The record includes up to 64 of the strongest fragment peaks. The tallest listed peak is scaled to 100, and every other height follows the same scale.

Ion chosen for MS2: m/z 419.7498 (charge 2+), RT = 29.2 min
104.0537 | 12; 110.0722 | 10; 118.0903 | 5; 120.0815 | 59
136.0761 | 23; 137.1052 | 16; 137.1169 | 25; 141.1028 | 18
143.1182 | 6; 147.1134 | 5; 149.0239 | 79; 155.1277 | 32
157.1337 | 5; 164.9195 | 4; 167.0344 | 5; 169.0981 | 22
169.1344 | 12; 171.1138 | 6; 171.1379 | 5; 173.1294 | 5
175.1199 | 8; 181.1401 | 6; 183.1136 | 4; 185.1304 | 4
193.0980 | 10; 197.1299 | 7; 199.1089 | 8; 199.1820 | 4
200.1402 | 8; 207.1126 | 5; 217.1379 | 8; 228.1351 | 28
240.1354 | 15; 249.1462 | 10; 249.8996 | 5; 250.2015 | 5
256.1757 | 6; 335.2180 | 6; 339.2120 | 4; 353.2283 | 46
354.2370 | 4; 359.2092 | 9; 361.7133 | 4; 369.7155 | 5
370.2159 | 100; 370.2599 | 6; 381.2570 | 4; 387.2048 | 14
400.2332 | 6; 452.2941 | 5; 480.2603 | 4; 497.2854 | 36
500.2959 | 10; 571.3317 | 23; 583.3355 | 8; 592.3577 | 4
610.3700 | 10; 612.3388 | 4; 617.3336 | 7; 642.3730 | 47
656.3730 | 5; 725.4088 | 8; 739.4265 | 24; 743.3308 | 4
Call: VPAAFPTK[Label:13C(6)15N(2)] [almost certain]
Mods: a heavy SILAC label on K8 | Calculated monoisotopic mass: 837.4840 Da | Precursor mass error: +1.3 ppm | Share of listed intensity explained: 53% | Cleavages seen: 7 of 7 | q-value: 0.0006 | From protein: Protein FAM83H (FAM83H, Q6ZRV2) | Observed mass: 837.485 Da
Fragment matches: 370.2159: y7^2 | 120.0815: immonium F | 642.3730: y6 | 353.2283: y3 | 155.1277: y1 | 137.1169: y1-H2O | 739.4265: y7 | 571.3317: y5 | 169.0981: internal-PA | 141.1028: internal-PA-CO | 240.1354: internal-PAA | 387.2048: internal-PAAF | 169.1344: a2 | 500.2959: y4 | 199.1089: internal-PT | 197.1299: b2 | 256.1757: y2 | 171.1138: internal-PT-CO | 335.2180: y3-H2O

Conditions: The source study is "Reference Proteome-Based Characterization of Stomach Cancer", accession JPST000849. Organism: Homo sapiens. Conditions of this sample: strain: SNU-16; material: cells; health: stomach cancer; fraction: fraction 6. Digested with trypsin. Measured on Q Exactive (HCD).